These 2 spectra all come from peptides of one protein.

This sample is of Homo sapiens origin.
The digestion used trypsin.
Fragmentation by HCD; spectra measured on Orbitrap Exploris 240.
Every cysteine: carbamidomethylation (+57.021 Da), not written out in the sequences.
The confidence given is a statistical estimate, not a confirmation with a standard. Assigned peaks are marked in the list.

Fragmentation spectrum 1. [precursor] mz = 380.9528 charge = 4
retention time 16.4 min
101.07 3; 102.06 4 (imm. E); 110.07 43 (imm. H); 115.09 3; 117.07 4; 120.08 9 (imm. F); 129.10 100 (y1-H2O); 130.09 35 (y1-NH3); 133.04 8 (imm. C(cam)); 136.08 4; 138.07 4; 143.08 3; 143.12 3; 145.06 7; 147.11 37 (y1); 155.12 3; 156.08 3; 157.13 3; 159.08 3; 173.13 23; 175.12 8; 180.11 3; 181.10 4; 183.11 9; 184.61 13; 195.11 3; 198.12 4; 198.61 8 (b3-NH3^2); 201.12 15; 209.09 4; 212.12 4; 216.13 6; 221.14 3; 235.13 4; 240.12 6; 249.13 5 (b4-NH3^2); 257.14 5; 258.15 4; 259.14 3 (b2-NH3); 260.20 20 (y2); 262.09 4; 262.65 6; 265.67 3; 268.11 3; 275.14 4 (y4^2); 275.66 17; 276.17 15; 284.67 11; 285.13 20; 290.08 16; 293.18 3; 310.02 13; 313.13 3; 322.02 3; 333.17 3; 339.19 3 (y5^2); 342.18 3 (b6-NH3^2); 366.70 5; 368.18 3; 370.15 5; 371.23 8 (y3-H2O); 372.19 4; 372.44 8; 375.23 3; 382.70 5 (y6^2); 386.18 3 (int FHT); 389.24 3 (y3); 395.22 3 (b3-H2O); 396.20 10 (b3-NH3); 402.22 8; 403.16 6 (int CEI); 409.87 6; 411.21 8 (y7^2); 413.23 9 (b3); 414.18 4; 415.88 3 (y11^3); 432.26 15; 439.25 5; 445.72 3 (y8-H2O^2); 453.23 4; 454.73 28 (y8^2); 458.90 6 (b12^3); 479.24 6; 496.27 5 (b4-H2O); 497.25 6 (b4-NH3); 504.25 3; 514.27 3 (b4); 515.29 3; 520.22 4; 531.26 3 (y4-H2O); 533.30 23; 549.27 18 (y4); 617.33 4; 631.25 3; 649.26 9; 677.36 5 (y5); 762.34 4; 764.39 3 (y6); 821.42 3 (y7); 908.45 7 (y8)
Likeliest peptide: KFHTVSGSKCEIK
P(correct): 99%

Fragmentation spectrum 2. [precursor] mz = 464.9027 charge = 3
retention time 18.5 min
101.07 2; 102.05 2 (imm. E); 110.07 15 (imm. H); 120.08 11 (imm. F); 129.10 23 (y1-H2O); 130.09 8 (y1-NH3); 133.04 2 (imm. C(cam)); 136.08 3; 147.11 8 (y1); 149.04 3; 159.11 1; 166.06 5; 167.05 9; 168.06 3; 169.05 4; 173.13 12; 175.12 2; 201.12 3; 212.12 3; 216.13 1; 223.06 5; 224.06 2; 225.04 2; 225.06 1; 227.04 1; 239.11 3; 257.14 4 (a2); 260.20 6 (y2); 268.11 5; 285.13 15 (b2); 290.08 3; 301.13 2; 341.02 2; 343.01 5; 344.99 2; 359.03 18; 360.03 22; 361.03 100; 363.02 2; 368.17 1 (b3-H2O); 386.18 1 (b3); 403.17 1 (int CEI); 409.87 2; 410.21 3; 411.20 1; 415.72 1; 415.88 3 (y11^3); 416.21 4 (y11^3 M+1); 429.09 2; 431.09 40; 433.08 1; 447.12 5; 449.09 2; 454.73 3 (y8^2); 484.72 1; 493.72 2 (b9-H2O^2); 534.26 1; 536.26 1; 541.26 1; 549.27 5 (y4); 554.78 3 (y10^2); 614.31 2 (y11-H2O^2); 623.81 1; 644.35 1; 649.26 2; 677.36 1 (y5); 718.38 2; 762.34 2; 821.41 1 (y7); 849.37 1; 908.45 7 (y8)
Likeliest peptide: FHTVSGSKCEIK
P(correct): 99%

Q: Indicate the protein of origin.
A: Heterogeneous nuclear ribonucleoprotein A/B (HNRNPAB, Q99729).

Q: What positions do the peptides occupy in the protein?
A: KFHTVSGSKCEIK (215-227), FHTVSGSKCEIK (216-227).

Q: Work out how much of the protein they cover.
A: Of the 332 residues in the protein, the peptides cover 13, or 4%.